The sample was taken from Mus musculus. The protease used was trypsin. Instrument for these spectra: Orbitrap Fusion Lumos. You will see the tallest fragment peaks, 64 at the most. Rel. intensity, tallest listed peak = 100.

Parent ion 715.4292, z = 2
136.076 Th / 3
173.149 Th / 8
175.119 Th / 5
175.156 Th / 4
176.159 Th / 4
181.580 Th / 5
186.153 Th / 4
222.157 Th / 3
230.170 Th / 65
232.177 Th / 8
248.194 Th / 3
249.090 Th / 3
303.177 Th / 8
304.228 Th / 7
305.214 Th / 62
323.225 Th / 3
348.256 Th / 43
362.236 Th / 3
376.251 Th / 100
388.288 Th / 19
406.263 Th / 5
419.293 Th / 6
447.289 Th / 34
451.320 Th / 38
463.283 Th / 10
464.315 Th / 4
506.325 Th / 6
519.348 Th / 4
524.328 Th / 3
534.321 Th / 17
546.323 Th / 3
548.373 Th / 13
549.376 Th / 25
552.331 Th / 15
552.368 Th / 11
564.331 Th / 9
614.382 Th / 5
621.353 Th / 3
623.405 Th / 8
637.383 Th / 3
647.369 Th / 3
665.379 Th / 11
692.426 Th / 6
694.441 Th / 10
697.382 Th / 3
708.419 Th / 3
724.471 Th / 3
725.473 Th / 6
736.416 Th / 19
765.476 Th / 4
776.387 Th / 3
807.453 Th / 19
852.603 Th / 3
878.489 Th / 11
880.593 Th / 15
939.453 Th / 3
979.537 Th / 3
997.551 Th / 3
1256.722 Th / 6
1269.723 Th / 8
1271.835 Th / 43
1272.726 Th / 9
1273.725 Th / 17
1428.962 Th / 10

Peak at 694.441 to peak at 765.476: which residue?
Delta = 71.035; match: alanine (A) (residue mass 71.037).

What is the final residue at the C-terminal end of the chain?
Lysine, K.

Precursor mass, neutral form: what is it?
Using (m/z − 1.00728) × 2, the mass is 1428.844 Da.

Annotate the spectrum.
305.214 → cleaved tag
348.256 → a1
376.251 → b1
451.320 → y1
463.283 → b2
546.323 → b3-H2O
552.368 → y2
564.331 → b3
623.405 → y3
637.383 → a4
647.369 → b4-H2O
665.379 → b4
694.441 → y4
708.419 → a5
736.416 → b5
765.476 → y5
807.453 → b6
878.489 → b7
979.537 → b8

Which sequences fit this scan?
(+304.21)-ASTTAAATK(+304.21)
Certainty: 99%

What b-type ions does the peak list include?
b1, b2, b3, b4, b5, b6, b7 and b8.

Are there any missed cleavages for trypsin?
None.

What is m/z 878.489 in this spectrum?
m/z 878.489 is assigned as b7, that is, the first 7 residues (ASTTAAA), charge 1+.